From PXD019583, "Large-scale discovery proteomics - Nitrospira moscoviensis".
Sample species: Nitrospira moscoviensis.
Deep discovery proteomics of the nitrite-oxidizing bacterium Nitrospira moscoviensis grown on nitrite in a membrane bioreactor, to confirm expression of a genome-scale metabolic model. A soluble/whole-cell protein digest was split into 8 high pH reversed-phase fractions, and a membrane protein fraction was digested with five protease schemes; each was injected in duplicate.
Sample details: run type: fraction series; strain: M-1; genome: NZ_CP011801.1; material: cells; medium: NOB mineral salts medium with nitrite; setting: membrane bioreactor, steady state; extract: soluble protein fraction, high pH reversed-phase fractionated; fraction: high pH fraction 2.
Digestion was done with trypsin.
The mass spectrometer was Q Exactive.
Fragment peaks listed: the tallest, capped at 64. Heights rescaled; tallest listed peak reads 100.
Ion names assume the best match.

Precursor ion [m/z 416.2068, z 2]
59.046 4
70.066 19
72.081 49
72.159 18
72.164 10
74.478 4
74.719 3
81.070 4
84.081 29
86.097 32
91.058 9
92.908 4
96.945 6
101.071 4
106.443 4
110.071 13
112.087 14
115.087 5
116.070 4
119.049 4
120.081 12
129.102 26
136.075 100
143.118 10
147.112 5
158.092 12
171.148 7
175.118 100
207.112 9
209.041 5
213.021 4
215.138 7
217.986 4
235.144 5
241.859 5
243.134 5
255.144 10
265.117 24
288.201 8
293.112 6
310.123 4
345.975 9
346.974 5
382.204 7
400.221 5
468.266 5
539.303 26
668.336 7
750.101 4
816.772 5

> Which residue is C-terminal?
Arginine (R).

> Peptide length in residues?
7 residues in total.

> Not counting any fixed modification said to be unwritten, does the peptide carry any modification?
No, none.

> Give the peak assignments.
y1 (175.118), y4 (468.266), y5 (539.303), b2 (293.112), y1-NH3 (158.092), a2 (265.117), V immonium (72.081), H immonium (110.071), R-NH3 immonium (112.087), Y immonium (136.075)

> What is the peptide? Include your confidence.
YEAGVHR
Reliability: strong, 95%

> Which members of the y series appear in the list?
y1, y4 and y5.

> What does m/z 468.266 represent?
Ion y4 is the peak at m/z 468.266: the last 4 residues (GVHR), charge 1+.